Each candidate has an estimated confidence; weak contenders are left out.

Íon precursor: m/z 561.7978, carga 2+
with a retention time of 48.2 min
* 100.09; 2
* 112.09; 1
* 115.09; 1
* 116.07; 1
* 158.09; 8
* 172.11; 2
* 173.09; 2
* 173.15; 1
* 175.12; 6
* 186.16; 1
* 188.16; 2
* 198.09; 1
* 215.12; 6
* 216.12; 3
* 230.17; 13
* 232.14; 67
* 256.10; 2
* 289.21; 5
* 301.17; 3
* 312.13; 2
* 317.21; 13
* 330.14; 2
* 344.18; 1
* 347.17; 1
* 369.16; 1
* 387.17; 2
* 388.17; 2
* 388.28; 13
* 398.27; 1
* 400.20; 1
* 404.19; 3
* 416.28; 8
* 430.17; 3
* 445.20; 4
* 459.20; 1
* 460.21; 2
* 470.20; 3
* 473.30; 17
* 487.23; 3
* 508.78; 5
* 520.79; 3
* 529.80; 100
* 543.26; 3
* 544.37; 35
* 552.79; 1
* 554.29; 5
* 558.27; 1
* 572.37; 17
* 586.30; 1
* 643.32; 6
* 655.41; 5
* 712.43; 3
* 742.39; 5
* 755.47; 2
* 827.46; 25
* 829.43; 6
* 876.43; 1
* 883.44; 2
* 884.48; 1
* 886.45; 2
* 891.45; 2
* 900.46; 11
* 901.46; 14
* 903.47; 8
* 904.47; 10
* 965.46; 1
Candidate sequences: {"[TMT6plex]-SVGVM[Oxidation]GDGR": 0.99}
Modified residues: a TMT 6/10/11-plex tag on the N-terminus and oxidation on M5; Molecular formula: C42[13C]4H80N13[15N]O16S; Intensity explained: 77%; Bonds covered: 8 of 8; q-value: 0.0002; Species: Desulfitobacterium hafniense; Order taken from the database: none
Marked peaks: 112.09 imm(R-NH3) | 158.09 y1-NH3 | 175.12 y1 | 215.12 y2-NH3 | 230.17 whole tag | 232.14 y2 | 289.21 a1 | 317.21 b1 | 330.14 y3-NH3 | 347.17 y3 | 387.17 y4-NH3 | 388.28 a2 | 398.27 b2-H2O | 404.19 y4 | 416.28 b2 | 473.30 b3 | 487.23 y5-CH4SO | 529.80 p-CH4SO++ | 544.37 a4 | 552.79 p-H2O++ | 572.37 b4 | 586.30 y6-CH4SO | 643.32 y7-CH4SO | 655.41 b5-CH4SO | 712.43 b6-CH4SO | 742.39 y8-CH4SO | 827.46 b7-CH4SO | 884.48 b8-CH4SO | 891.45 b7

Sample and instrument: The biological material was derived from Desulfitobacterium hafniense DCB-2. The sample: strain: DCB-2; material: cells; extract: OFF-Gel peptide fraction; fraction: 07. Proteolysis: trypsin. Spectra from Orbitrap Fusion Lumos, fragmentation method HCD.